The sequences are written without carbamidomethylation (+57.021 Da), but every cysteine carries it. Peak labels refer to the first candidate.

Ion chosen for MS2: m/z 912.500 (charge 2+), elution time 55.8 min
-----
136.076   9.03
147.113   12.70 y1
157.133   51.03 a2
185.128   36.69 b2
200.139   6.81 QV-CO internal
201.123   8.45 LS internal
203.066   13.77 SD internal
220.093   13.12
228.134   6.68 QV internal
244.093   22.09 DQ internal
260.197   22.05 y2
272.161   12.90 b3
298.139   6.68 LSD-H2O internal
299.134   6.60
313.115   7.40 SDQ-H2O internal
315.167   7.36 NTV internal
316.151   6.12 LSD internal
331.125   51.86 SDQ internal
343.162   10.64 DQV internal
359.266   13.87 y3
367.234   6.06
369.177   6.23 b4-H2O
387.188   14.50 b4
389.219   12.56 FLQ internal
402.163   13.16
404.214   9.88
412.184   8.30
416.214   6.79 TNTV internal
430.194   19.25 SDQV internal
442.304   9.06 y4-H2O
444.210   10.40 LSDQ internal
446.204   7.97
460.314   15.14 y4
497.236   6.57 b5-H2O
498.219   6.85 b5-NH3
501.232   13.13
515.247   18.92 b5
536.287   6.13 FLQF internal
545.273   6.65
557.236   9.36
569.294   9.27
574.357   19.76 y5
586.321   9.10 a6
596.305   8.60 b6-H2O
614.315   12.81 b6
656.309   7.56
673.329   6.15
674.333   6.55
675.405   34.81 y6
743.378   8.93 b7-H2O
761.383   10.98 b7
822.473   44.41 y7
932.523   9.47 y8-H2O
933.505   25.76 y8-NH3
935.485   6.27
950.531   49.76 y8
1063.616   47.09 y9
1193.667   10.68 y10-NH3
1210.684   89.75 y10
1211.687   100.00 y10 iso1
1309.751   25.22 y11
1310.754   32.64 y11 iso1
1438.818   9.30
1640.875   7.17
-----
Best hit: ALSDQVFLQFTNTVLK
P(correct): 99%
Chemical formula: C84H134N20O25
Calculated mass: 1822.9829 Da
Backbone bonds with an ion: 14 of 15

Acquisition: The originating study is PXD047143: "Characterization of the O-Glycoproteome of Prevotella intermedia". The sample under study is from Prevotella intermedia ATCC 25611 = DSM 20706. Conditions of this sample: strain: ATCC 25611. Enzyme used for proteolysis: trypsin. The mass spectrometer used for acquisition was Orbitrap Fusion Lumos.